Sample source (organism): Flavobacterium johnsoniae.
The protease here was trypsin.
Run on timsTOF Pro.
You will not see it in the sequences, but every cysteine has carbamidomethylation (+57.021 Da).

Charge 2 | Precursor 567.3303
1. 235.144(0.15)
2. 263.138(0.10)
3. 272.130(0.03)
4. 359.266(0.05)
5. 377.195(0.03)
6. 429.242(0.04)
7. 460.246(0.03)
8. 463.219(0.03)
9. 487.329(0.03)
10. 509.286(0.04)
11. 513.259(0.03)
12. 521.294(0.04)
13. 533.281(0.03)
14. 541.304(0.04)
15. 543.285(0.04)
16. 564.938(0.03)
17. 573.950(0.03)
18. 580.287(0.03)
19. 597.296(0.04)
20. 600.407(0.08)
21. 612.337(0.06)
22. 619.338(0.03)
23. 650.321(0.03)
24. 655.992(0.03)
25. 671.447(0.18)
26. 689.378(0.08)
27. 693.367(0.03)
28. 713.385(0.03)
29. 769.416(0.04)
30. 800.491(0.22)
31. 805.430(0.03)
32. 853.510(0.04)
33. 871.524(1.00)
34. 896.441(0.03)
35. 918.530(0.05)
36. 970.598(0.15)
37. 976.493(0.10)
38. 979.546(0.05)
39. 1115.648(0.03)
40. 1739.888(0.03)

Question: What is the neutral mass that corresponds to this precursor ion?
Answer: 1132.646 Da, i.e. (m/z − 1.00728) × 2.

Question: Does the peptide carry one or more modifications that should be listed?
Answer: No, none.

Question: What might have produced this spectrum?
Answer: YVAEAIQVLK
Confidence: confident, 99%

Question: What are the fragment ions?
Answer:
| m/z | ion |
|---|---|
| 235.144 | a2 |
| 263.138 | b2 |
| 359.266 | y3 |
| 463.219 | b4 |
| 487.329 | y4 |
| 600.407 | y5 |
| 671.447 | y6 |
| 800.491 | y7 |
| 853.510 | y8-18 |
| 871.524 | y8 |
| 970.598 | y9 |

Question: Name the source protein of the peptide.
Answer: Fused isobutyryl-CoA mutase (icmF, A0A1J7CIH4), residues 277 to 286.